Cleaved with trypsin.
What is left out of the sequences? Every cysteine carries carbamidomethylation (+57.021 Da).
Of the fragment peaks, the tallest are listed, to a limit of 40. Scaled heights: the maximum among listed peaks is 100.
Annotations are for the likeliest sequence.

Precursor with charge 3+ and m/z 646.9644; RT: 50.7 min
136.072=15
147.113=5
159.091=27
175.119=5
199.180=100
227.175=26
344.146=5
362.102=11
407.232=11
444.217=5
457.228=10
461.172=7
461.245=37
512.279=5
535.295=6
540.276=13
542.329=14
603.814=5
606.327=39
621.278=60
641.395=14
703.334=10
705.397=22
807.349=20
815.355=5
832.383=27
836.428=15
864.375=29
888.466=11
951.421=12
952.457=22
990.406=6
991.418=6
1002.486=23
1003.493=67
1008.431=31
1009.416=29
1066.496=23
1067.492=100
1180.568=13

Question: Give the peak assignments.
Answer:
y(1) +R: 175.119
y(4) +GQT: 461.245
y(5) +C: 621.278
y(6) +W: 807.349
y(7) +G: 864.375
y(8) +S: 951.421
y(9) +G: 1008.431
b(6): 540.276
b(7) +Y: 703.334
b(8) +E: 832.383
y(4)-NH3: 444.217
y(9)-H2O: 990.406
y(9)-NH3: 991.418
b(8)-NH3: 815.355
a(6): 512.279
immonium W: 159.091

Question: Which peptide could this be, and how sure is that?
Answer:
  NPTGGLYEVGSGWCGQTR (prob. 0.99)

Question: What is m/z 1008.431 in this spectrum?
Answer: m/z 1008.431 is identified as y(9), representing the last 9 residues (GSGWCGQTR), charge 1+.

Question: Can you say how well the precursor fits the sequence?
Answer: We calculate m/z 646.9636, so the error is +1.2 ppm.

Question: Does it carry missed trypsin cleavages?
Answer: Zero missed sites.